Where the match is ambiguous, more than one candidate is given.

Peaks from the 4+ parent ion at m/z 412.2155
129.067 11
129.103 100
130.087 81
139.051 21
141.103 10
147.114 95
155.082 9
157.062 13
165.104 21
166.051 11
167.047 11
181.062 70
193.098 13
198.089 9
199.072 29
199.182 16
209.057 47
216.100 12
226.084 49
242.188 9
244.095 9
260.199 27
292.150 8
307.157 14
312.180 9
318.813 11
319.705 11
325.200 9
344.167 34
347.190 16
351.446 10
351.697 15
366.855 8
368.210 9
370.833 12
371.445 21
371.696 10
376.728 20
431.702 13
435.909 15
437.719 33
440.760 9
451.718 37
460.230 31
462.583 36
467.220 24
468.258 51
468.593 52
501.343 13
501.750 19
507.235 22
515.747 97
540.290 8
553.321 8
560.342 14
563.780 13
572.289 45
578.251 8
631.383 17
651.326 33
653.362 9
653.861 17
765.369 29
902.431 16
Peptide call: ENPARPNDNHQILK (prob. 99%)
Molecular formula: C69H112N24O23
Error: -0.2 ppm
Explained intensity: 40%
Bond coverage: 7 of 13
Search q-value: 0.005
Source protein: Zinc finger protein 608-like isoform X1 (LOC113505134, A0A7E5WT87)
Order not fixed by the main ion series: E1-N2, A4-D8, Q11-I12
Interpreted peaks:
m/z 129.103: y1-H2O
m/z 130.087: y1-NH3
m/z 147.114: y1
m/z 216.100: a2
m/z 226.084: b2-H2O
m/z 242.188: y2-H2O
m/z 244.095: b2
m/z 260.199: y2
m/z 319.705: y5(2+)
m/z 325.200: internal PAR
m/z 351.446: y12(4+)
m/z 351.697: y12(4+) iso1
m/z 368.210: y6-NH3(2+)
m/z 376.728: y6(2+)
m/z 435.909: y11(3+)
m/z 468.258: y12(3+)
m/z 468.593: y12(3+) iso1
m/z 501.343: y4
m/z 651.326: internal PARPND
m/z 653.362: y11(2+)

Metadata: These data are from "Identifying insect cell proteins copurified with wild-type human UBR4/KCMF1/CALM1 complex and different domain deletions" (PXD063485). The sample material stems from Trichoplusia ni. Experimental condition: strain: High Five cells; material: purified recombinant human UBR4/KCMF1/CALM1 complex with copurified insect proteins; extract: HisTrap affinity and size-exclusion purification. The digest was prepared with trypsin. Instrument: Orbitrap Exploris 480 (fragmentation by HCD).